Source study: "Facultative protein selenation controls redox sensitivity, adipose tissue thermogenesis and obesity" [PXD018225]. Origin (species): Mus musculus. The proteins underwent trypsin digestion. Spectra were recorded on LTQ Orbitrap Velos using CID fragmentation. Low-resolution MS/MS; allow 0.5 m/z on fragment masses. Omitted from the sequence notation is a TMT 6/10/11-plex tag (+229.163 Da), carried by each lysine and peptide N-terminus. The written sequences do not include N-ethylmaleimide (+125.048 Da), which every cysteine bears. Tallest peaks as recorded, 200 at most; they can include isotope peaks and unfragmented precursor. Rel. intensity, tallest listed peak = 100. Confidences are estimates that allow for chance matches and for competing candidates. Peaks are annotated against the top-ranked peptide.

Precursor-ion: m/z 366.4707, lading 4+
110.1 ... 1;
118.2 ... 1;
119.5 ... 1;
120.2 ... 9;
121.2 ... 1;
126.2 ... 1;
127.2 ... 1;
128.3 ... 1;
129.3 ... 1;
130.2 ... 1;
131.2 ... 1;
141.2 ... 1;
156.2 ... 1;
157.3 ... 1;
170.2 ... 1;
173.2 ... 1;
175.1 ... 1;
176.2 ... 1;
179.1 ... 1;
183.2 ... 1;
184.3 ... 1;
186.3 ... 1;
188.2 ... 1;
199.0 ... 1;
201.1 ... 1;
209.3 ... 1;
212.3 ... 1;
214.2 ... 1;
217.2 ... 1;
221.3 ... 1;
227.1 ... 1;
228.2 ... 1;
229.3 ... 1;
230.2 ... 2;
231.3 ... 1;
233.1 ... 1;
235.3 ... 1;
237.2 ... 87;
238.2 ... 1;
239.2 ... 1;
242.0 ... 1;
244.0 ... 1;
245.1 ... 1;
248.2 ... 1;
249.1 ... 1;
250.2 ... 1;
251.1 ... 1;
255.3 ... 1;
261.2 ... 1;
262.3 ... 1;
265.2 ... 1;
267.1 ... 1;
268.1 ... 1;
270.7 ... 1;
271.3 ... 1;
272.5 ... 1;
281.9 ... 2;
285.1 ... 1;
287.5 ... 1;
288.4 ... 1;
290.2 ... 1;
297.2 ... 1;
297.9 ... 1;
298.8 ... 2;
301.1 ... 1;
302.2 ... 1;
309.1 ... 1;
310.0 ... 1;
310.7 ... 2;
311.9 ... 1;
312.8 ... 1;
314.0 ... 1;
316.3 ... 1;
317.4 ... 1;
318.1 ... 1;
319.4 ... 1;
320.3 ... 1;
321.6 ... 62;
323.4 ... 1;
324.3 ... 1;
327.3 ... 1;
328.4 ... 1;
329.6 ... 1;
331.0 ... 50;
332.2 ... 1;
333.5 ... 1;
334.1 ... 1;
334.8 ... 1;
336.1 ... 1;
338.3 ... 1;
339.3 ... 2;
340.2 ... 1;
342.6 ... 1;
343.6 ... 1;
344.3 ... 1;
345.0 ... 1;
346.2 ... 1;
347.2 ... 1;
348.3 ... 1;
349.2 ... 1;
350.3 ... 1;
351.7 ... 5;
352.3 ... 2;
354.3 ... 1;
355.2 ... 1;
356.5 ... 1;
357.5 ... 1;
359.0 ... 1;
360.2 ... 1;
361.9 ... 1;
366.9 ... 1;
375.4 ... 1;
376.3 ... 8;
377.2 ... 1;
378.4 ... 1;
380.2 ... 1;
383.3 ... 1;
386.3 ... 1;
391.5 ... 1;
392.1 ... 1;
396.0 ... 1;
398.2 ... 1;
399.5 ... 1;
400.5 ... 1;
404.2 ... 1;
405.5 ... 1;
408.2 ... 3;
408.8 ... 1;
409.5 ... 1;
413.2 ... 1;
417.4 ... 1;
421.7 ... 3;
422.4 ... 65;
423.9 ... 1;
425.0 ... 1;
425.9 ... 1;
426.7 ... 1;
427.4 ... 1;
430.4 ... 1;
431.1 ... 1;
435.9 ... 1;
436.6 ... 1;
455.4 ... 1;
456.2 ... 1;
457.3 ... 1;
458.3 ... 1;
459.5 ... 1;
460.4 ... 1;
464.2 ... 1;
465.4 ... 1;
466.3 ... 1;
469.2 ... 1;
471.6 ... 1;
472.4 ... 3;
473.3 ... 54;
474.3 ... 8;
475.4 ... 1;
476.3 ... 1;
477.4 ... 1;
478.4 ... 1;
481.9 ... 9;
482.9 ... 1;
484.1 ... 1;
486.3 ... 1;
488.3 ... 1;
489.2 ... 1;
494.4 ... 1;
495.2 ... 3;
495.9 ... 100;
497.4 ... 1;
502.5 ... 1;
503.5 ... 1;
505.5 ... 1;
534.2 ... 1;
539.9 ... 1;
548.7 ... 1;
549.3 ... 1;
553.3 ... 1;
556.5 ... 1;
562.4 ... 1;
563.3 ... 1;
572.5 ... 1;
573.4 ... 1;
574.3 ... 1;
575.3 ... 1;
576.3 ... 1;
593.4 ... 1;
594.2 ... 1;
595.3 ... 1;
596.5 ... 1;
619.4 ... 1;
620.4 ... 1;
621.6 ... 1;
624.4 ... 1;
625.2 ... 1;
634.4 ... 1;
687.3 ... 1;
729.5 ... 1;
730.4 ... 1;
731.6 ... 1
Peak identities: 376.3: y1 +K, 473.3: y2 +P, 237.2: y2^2, 310.7: y3^2 +F, 422.4: b5^2, 281.9: b5^3, 495.9: b6^2 +F, 331.0: b6^3, 120.2: imm. F, 377.2: y1 13C, 474.3: y2 13C
Assignment: HPEHIFPK
Confidence in the match: 90%
Molecular formula: C64[13C]8H109N15[15N]2O15
Calculated mass: 1461.8498 Da
Bond coverage: 3 of 7
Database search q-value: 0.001
Protein match: Small ribosomal subunit protein uS9m (Mrps9, Q9D7N3)
Position in protein: 127-134
Taxon: Mus musculus
Order not fixed by the main ion series: H1-I5